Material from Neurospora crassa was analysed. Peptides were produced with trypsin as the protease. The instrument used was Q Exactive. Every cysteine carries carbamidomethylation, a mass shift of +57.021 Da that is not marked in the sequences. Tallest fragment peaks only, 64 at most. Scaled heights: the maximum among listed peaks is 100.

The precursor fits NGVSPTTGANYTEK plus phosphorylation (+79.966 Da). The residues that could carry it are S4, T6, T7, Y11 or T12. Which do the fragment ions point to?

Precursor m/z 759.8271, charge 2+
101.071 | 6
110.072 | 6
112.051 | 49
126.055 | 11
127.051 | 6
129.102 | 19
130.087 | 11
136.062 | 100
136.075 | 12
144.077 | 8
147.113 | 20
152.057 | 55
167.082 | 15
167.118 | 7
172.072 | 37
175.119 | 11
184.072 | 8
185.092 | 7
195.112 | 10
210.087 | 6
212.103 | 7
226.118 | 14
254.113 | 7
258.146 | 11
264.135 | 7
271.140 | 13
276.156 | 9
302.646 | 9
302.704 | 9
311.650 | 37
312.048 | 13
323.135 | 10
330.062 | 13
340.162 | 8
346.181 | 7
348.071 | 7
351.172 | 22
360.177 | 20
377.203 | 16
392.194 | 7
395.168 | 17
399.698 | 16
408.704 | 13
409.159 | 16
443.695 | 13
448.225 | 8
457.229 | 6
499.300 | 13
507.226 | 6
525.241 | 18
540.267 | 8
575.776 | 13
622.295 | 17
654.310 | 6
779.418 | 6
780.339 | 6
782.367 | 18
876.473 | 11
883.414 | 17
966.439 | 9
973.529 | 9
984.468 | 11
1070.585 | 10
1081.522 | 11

Take y9 at 984.468 and y10 at 1081.522: this evidence fits S4 and not T6. y8 at 883.414, y9 at 984.468 and y10 at 1081.522 can be matched with the modification on S4, but not with it on T7. The observation of y7 at 782.367, y8 at 883.414 and y9 at 984.468 is consistent with S4 and inconsistent with Y11. Modification site S4, peptide NGVS[+79.9663]PTTGANYTEK.

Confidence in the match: 99%
Marked peaks: 129.10 is y1-H2O; 130.09 is y1-NH3; 136.08 is imm. Y; 144.08 is a2; 147.11 is y1; 172.07 is b2; 254.11 is b3-NH3; 258.15 is y2-H2O; 271.14 is b3; 276.16 is y2; 340.16 is b4-H3PO4; 360.18 is y3-NH3; 377.20 is y3; 540.27 is y4; 575.78 is y11-H3PO4^2+; 654.31 is y5; 782.37 is y7; 883.41 is y8; 984.47 is y9; 1081.52 is y10